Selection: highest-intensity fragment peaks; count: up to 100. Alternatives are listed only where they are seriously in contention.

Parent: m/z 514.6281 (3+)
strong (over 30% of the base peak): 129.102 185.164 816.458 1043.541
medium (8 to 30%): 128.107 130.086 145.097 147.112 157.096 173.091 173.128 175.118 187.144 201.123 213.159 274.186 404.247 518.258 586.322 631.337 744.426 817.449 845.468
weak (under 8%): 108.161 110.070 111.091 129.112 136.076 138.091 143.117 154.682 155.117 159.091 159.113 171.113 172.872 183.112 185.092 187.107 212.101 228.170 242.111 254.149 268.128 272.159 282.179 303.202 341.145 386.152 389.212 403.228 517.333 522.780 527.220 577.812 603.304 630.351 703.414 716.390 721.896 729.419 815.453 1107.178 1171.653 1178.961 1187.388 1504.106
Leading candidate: VTAVKPNEWITGVK (prob. 99%)
PTMs: none | Molecular formula: C71H116N18O20 | Monoisotopic mass: 1540.8613 Da | Precursor mass error: +0.7 ppm | Bond coverage: 10 of 13 | Precursor neutral mass: 1540.862 Da
Interpreted peaks: y1-H2O (129.10), y1-NH3 (130.09), y1 (147.11), imm(W) (159.09), a2 (173.13), b2-H2O (183.11), b2 (201.12), y2-H2O (228.17), b3-H2O (254.15), b3 (272.16), y3 (303.20), internal PNE (341.15), y4 (404.25), y5 (517.33), internal PNEW (527.22), y10-NH3^2 (577.81), y10^2 (586.32), y6 (703.41), y13^2 (721.90), y9 (1043.54), y10 (1171.65)

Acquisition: The peptides result from digestion with trypsin. Instrument and fragmentation method: Q Exactive, HCD.